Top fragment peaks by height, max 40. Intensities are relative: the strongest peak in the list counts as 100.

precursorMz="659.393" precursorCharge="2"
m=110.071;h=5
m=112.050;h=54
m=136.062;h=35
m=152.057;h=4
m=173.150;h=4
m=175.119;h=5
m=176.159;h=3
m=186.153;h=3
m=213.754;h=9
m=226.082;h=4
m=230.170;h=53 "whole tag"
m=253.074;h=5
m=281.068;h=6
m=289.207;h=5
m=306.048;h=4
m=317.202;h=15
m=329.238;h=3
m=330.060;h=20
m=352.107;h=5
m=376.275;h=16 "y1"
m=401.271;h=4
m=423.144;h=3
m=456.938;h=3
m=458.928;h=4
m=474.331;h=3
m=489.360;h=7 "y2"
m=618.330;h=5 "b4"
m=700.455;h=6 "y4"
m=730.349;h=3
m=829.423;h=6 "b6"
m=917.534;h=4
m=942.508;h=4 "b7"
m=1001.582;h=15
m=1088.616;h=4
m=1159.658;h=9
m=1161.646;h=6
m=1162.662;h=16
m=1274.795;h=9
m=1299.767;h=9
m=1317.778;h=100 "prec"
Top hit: (tmt)-TASEPNLK(tmt), 65%; else other, 35%
Neutral mass: 1316.771 Da

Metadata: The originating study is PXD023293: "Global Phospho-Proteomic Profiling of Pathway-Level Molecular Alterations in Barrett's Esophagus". The biological material was derived from Homo sapiens. Conditions of this sample: material: esophageal biopsy; multiplexed: Barrett's esophagus, paired adjacent normal and non-Barrett's control biopsies. Cleavage enzyme: trypsin. Note that the instrument was Q Exactive HF-X. The software merged each recognised isotope cluster into one peak at charge 1.